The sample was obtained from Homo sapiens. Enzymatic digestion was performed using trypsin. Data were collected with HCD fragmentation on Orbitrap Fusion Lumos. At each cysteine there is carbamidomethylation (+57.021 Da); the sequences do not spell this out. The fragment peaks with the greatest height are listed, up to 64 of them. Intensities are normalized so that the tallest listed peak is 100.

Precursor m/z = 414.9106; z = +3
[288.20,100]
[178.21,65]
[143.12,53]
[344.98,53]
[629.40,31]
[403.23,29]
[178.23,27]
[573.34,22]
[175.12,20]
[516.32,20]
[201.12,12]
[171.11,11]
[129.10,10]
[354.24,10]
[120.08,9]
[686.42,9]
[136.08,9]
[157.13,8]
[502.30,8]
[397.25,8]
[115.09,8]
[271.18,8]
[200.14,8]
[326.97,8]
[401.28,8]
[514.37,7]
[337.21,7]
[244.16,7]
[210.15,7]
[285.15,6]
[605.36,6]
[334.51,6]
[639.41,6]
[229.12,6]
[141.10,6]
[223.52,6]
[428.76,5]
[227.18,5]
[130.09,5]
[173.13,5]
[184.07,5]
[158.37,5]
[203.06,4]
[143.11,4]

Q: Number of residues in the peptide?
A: Peptide length = 10 residues.

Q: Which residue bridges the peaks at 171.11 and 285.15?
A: The match is asparagine (N): gap 114.04, residue mass 114.04.

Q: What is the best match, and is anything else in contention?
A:
- GLNSK(+114.04)LLDIR [99%]

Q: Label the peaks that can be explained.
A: y2 at 288.20; a2 at 143.12; y5 at 629.40; y3 at 403.23; y1 at 175.12; y4 at 516.32; internal LD-28 at 201.12; b2 at 171.11; y2-17 at 271.18; b3 at 285.15; internal LD at 229.12; internal LL at 227.18

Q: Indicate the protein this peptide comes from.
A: 26S proteasome non-ATPase regulatory subunit 7 (PSMD7, P51665), residues 200 to 209.

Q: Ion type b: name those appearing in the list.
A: b2 and b3.

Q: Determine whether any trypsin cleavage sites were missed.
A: Count: 0.

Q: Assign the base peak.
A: That's y2 at m/z 288.20, in other words the last 2 residues (IR), charge 1+.